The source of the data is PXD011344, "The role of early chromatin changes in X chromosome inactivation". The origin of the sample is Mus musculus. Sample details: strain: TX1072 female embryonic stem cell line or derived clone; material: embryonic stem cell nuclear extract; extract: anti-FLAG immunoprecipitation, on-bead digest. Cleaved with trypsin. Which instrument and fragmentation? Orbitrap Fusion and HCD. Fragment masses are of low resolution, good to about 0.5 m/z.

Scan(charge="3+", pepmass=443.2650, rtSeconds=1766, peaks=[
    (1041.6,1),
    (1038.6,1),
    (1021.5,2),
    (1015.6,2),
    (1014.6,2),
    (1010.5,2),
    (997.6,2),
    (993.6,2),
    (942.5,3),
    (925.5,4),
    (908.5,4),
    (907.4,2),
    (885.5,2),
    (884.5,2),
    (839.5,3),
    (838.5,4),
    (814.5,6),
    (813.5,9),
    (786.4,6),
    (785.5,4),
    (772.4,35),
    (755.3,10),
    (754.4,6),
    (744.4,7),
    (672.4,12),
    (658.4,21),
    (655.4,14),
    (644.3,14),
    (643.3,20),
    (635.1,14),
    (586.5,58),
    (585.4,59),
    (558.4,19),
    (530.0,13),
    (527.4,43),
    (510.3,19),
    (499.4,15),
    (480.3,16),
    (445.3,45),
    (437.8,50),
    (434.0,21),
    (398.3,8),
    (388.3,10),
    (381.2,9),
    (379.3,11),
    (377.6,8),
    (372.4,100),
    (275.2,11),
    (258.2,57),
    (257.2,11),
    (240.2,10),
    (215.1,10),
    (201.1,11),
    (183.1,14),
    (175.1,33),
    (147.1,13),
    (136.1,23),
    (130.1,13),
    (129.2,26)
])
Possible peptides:
- RLSLDVEALRR	0.99
PTMs: none
Explained intensity: 36%
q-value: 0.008
Organism: Mus musculus
Neutral mass: 1326.773 Da
Labelled peaks: y6++ = 372.4, b5+ = 585.4, y4++ = 258.2, y1+ = 175.1, a1+ = 129.2, b8-H2O++ = 434.0, b9++ = 499.4, y9++ = 530.0, b7+ = 813.5, b7-H2O++ = 398.3, b8+ = 884.5, b9+ = 997.6